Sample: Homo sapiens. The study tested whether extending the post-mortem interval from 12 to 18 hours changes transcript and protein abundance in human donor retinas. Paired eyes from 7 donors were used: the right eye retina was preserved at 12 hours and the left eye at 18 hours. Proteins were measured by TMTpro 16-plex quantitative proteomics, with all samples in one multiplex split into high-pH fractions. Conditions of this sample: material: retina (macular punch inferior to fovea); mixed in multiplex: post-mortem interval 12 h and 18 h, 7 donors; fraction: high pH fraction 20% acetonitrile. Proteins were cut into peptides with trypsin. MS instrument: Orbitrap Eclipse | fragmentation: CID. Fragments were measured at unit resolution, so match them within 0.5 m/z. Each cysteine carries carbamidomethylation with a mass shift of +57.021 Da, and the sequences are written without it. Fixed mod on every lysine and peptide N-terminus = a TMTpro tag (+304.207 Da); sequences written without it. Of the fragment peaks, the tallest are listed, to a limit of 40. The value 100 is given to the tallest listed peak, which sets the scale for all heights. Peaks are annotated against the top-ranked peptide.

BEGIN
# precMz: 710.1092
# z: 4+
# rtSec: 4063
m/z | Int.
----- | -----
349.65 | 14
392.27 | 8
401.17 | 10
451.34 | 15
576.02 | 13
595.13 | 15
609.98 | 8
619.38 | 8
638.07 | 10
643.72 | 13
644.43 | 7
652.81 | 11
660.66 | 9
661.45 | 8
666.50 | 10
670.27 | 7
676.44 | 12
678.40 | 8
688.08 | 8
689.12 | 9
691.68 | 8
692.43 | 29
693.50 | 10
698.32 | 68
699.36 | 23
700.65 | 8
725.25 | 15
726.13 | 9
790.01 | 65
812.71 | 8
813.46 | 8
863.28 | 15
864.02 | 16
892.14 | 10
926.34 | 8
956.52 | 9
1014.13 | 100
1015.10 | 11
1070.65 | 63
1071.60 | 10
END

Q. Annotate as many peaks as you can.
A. y(6) 2+ = 349.65; y(3) = 401.17; y(6) = 698.32; y(6) M+1 = 699.36; b(8) 2+ = 790.01; b(10) 2+ = 892.14; y(8) = 926.34; b(11) 2+ = 956.52; b(12) 2+ = 1014.13; b(13) 2+ = 1070.65

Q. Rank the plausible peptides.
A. KEDGTFYEFGEDIPEAPER (confidence 99%)

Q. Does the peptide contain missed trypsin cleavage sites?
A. The number of missed sites is 1: after K1.

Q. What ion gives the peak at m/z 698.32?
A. m/z 698.32 is due to y(6), that is, the last 6 residues (PEAPER), charge 1+.

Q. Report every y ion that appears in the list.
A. y3, y6 and y8.